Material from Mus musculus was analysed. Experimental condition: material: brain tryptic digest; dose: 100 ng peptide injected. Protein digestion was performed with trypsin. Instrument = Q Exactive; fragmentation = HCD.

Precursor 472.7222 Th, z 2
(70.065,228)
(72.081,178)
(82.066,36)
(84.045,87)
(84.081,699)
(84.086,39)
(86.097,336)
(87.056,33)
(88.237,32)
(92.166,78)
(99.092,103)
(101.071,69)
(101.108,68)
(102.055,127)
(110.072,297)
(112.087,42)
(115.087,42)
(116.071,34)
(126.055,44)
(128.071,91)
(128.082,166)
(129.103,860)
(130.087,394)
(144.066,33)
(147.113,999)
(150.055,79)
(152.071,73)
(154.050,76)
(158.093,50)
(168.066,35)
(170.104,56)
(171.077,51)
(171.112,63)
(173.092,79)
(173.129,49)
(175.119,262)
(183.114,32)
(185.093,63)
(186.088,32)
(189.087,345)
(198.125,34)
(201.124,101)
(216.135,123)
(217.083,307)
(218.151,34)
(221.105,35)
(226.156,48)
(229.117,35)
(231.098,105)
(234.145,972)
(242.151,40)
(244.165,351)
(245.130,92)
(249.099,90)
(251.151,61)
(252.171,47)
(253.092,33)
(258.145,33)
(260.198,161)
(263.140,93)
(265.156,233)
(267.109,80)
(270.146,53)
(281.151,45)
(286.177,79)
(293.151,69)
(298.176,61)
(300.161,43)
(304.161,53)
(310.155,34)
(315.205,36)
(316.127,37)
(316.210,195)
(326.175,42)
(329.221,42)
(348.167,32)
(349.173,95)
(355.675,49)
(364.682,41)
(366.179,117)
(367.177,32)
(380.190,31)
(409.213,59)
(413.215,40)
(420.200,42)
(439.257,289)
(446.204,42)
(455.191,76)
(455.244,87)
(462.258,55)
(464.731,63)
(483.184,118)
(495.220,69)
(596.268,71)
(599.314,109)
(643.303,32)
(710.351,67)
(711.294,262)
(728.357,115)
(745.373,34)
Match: SEEHIDSK (99%)
Modified residues: none
Monoisotopic mass: 943.4247 Da
Precursor error: +5.5 ppm
Cleavages seen: 6 of 7
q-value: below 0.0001
Protein: Microtubule-associated protein 2 (Map2, P20357)
Protein positions: 969-976
Protein's organism: Mus musculus
Neutral mass: 943.430 Da
Identified fragments:
ion	m/z
y1	147.113
y2	234.145
y3	349.173
y4	462.258
y5	599.314
y5^2+	300.161
y6	728.357
y6^2+	364.682
b2	217.083
b4	483.184
b5	596.268
b6	711.294
y1-18	129.103
y1-17	130.087
y2-18	216.135
y6-18	710.351
y6-18^2+	355.675
y7-18^2+	420.200
a2	189.087
a4	455.191
int HID	366.179
int EHID	495.220
immonium E-18	84.045
immonium K-17	84.081
immonium L/I	86.097
immonium K	101.108
immonium E	102.055
immonium H	110.072